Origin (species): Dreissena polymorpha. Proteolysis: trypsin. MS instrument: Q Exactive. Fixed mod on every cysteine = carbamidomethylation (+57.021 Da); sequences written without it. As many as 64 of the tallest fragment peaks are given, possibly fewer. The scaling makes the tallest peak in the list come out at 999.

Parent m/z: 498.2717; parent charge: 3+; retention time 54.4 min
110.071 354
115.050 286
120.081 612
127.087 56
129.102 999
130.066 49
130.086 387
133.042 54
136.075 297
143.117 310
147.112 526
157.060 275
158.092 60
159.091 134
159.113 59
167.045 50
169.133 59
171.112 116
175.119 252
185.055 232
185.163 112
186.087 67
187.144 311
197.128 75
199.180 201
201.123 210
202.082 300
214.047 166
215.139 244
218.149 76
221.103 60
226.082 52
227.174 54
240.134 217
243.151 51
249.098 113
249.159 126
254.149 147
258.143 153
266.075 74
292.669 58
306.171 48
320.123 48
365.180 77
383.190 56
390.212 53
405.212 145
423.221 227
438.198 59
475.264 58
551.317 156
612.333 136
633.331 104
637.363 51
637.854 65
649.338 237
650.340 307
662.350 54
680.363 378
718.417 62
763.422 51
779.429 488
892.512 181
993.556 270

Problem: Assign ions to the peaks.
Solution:
y1-H2O 129.102
immonium F 120.081
y1 147.112
y6 779.429
y1-NH3 130.086
y5 680.363
b2 202.082
y8 993.556
b2-NH3 185.055
y3 423.221
y7 892.512
y4 551.317
y2-H2O 258.143
y3-H2O 405.212
y11-NH3^2+ 637.854
y5-H2O 662.350
y6^2+ 390.212
y11-H2O^2+ 637.363
y2-NH3^2+ 130.066

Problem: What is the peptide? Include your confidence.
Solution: SNQGLTLVEKFEK
Confidence: 0.99

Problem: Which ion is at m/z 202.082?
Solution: m/z 202.082 corresponds to b2, i.e. the first 2 residues (SN), charge 1+.

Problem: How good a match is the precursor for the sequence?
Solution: The expected m/z is 498.2717, making the error 0.0 ppm.

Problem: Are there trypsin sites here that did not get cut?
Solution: It contains 1, located after K10.